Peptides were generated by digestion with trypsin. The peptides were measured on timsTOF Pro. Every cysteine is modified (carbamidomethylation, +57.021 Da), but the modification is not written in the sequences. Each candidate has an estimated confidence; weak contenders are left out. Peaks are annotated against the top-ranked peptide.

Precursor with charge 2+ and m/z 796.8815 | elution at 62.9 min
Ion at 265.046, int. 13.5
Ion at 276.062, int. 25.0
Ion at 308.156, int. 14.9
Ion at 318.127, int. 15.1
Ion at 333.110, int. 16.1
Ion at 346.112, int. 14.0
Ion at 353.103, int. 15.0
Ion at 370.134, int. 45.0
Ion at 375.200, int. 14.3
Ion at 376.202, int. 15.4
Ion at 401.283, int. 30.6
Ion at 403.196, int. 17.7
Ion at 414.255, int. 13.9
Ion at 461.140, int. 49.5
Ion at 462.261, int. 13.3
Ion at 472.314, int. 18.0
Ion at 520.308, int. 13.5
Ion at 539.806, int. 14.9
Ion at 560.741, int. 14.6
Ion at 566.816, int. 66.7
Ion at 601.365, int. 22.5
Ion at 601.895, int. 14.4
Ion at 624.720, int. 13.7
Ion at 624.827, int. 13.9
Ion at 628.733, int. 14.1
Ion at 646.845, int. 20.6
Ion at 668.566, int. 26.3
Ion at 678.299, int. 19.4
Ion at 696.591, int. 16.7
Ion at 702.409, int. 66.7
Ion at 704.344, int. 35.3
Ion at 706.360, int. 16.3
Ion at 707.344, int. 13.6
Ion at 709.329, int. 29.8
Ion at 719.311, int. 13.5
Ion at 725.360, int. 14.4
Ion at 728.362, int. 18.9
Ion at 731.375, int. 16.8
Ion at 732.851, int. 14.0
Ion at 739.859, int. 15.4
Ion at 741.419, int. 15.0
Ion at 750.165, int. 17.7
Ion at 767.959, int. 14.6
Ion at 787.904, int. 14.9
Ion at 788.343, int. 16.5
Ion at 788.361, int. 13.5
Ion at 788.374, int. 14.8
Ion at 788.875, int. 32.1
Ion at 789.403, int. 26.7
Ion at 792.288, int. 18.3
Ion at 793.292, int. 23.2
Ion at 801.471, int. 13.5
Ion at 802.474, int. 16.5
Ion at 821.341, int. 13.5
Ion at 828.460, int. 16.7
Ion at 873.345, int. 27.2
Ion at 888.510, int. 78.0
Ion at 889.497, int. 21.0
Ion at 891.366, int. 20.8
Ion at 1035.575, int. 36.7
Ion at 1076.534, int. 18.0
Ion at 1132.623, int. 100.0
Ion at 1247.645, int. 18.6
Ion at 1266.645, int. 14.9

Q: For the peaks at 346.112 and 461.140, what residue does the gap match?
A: The step is 115.028; aspartate (D) has residue mass 115.027 and matches it.

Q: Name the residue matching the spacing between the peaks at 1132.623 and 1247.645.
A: A gap of 115.022 fits aspartate (D), residue mass 115.027.

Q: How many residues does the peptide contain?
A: Number of residues: 14.

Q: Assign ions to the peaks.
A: 276.062 = CD internal | 346.112 = b3 | 401.283 = y3 | 461.140 = b4 | 472.314 = y4 | 566.816 = y10^2 | 601.365 = y5 | 702.409 = y6 | 704.344 = y12^2 | 788.374 = precursor-17^2 | 792.288 = b7 | 801.471 = y7 | 873.345 = b8-18 | 888.510 = y8 | 891.366 = b8 | 1035.575 = y9 | 1132.623 = y10 | 1247.645 = y11

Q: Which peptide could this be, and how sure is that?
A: ANCDPFSVTEALIR
Match probability: 99%

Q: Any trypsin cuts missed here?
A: No missed sites.

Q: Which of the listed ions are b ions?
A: b3, b4, b7 and b8.